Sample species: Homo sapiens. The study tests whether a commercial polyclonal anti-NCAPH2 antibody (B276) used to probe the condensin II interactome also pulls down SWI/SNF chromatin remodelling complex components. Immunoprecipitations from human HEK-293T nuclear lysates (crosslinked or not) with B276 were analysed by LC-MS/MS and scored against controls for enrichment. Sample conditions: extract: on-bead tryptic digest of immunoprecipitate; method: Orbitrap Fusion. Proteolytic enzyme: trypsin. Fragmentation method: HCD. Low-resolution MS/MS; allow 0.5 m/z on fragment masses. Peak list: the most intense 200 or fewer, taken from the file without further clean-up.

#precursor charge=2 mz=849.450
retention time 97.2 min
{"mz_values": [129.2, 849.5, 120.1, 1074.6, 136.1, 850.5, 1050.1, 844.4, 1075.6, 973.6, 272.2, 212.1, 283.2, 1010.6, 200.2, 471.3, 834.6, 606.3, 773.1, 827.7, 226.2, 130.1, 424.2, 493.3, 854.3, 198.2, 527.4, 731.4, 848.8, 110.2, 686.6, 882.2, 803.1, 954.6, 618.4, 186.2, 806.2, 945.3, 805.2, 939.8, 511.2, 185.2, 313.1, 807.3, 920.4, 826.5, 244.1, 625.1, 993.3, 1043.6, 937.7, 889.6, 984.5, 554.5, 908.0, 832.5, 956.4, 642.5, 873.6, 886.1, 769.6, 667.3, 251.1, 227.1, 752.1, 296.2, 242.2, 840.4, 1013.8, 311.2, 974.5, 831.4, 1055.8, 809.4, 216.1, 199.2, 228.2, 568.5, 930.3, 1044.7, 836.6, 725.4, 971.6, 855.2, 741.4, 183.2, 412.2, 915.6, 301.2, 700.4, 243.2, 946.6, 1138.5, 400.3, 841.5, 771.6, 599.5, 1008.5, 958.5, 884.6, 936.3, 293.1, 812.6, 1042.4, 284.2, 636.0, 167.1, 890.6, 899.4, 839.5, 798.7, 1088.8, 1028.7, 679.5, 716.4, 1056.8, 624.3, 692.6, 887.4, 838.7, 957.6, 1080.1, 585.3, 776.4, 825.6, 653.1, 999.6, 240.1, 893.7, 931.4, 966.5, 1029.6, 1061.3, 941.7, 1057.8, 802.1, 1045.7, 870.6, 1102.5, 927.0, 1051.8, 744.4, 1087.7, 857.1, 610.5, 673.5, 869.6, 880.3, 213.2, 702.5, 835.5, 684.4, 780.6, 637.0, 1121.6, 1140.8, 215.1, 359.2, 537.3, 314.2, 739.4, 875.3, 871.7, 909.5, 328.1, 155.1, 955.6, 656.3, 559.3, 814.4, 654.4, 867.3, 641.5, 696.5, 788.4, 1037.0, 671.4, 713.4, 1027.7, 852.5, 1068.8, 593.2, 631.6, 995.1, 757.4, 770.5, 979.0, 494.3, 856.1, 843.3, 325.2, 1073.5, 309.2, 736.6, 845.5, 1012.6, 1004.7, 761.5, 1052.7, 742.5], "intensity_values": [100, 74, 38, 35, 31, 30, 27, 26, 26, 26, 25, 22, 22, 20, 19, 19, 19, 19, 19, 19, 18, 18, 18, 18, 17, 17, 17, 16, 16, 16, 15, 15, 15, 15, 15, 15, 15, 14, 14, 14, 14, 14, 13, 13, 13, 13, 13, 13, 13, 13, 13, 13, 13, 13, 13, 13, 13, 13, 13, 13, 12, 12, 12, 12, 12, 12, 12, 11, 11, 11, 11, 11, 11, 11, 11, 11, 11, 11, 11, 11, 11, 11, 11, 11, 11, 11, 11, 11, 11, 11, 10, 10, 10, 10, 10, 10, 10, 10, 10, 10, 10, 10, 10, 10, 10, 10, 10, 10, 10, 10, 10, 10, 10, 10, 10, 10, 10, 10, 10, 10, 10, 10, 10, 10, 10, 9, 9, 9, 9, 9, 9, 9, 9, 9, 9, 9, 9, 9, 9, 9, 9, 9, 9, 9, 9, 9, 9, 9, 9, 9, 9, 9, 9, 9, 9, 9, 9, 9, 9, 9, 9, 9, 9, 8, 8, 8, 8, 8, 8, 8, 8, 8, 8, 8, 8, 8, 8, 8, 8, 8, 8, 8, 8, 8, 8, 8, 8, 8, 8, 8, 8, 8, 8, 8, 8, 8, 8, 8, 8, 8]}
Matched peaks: 272.2 -> y2+ +PR | 400.3 -> y3+ +Q | 471.3 -> y4+ +A | 618.4 -> y5+ +M[Oxidation] | 731.4 -> y6+ +L | 844.4 -> y7+ +L | 973.6 -> y8+ +E | 1074.6 -> y9+ +T | 183.2 -> b2+ +[Gln->pyro-Glu]-QA | 296.2 -> b3+ +L | 424.2 -> b4+ +Q | 511.2 -> b5+ +S | 624.3 -> b6+ +L | 725.4 -> b7+ +T | 493.3 -> b5-H2O+ | 606.3 -> b6-H2O+ | 155.1 -> a2+ | 840.4 -> parent-H2O++ | 845.5 -> y7+ isotope | 974.5 -> y8+ isotope | 1075.6 -> y9+ isotope
Peptide candidates:
1. [Gln->pyro-Glu]-QALQSLTELLM[Oxidation]AQPR (99%)
PTMs: cyclisation to pyroglutamate on the N-terminus and oxidation on M11
Molecular formula: C73H124N20O24S
Monoisotopic mass: 1696.8818 Da
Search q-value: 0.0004
Source protein: Condensin-2 complex subunit D3 (NCAPD3, P42695)
Position in protein: 598-612
Observed mass: 1696.885 Da
Order taken from the database: Q1-A2, P14-R15